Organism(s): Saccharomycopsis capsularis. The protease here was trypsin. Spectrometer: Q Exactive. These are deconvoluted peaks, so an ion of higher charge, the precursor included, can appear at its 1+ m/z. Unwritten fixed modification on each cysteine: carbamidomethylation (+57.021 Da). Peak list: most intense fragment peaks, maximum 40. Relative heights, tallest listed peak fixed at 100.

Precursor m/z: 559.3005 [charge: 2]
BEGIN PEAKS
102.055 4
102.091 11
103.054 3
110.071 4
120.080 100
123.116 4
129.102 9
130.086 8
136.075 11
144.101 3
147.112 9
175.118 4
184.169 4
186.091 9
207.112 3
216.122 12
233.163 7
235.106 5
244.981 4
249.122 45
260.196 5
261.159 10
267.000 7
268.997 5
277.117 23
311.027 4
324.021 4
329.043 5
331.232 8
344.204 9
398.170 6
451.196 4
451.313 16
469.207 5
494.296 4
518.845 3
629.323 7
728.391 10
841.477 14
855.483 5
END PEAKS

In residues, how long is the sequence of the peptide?
A total of 9 residues.

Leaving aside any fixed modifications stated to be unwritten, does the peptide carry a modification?
No, none.

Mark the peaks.
147.112 -> y1 +K; 260.196 -> y2 +L; 331.232 -> y3 +A; 494.296 -> y4 +Y; 728.391 -> y6 +SF; 841.477 -> y7 +L; 277.117 -> b2 +FE; 129.102 -> y1-18; 130.086 -> y1-17; 249.122 -> a2; 207.112 -> int(SF-28); 235.106 -> int(SF); 398.170 -> int(SFY); 469.207 -> int(SFYA); 102.055 -> imm E; 120.080 -> imm F; 136.075 -> imm Y

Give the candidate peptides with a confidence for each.
FELSFYALK
Match probability: 0.99

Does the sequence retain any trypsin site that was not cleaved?
None present.

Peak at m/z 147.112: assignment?
The ion observed at m/z 147.112 is y1. It represents the last residue (K), charge 1+.

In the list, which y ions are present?
y1, y2, y3, y4, y6 and y7.